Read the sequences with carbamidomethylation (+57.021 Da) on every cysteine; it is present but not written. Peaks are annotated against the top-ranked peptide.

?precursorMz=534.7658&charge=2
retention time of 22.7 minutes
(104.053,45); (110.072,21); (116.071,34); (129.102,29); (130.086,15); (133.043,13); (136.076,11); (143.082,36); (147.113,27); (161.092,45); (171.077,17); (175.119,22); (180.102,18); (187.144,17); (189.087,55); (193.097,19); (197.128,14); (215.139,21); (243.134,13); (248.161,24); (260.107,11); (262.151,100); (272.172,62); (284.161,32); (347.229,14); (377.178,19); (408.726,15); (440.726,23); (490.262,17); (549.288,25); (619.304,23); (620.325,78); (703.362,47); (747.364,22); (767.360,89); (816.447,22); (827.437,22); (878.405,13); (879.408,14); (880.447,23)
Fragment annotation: 104.053 (Imm-M), 129.102 (y1-H2O), 130.086 (y1-NH3), 147.113 (y1), 161.092 (a2), 171.077 (b2-H2O), 187.144 (int(TI-CO)), 189.087 (b2), 197.128 (int(TI-H2O)), 215.139 (int(TI)), 248.161 (y2), 284.161 (b3-H2O), 347.229 (y3), 408.726 (y8-CH4SO²⁺), 440.726 (y8²⁺), 549.288 (y5), 620.325 (y6), 703.362 (y7-CH4SO), 767.360 (y7), 816.447 (y8-CH4SO), 880.447 (y8)
Peptide matches: {"STIM(+15.99)ASDVTK": "99%"}
Mods: oxidation on M4
Protein match: E3 ubiquitin-protein ligase RNF213 (Rnf213, E9Q555)
Position in protein: 3407-3416
Taxon: Mus musculus
Neutral mass: 1067.517 Da
Residues whose order the peaks leave open: S1-T2, S6-D7

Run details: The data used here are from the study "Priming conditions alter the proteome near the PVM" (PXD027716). The sample derives from Mus musculus. The sample: strain: T. gondii ME49 expressing GFP and luciferase; material: bone marrow-derived dendritic cells; treatment: Toxoplasma gondii infection; time: 2 h post-infection. Cleaved with trypsin. Instrument: Q Exactive HF, HCD.